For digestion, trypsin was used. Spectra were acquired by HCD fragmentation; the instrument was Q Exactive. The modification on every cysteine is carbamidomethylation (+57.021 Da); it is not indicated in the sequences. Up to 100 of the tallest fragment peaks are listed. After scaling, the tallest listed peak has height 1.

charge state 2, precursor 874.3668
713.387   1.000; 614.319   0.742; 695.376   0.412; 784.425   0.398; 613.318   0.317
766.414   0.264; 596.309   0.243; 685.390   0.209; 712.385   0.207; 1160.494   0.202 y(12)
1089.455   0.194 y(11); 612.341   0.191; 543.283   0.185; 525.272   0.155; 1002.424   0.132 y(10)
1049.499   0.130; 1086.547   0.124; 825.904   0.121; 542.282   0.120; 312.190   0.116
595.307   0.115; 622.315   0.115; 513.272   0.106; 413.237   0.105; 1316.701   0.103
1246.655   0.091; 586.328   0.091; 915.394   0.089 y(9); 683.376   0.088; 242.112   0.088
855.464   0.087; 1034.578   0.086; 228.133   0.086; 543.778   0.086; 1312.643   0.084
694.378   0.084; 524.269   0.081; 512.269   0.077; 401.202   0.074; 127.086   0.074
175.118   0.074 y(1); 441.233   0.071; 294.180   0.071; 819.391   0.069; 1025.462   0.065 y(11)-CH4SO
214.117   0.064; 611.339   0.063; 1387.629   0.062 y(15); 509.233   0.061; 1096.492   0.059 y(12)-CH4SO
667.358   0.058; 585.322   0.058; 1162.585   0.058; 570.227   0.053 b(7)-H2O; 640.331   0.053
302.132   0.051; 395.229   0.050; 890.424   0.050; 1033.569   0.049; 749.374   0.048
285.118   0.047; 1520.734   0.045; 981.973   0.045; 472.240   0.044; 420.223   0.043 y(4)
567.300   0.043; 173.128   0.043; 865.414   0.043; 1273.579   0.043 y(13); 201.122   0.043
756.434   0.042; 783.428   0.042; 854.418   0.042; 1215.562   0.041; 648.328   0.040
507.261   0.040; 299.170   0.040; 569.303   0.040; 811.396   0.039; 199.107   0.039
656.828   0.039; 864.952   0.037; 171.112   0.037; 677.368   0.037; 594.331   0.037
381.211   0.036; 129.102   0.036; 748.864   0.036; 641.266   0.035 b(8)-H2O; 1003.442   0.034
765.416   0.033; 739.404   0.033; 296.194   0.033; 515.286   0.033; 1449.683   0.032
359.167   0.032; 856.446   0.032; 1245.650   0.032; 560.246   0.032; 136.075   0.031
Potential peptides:
* GDGMGGLASSGGSM[Oxidation]FSSAR | 90%
Elemental formula: C68H110N22O28S2
Monoisotopic mass: 1746.7301 Da
Precursor error: -6.3 ppm
Matched intensity: 11%
Backbone bonds with an ion: 8 of 18
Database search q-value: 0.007
Neutral mass: 1746.719 Da
Stretches of unproven order: G1-M4, G11-F15, S16-A18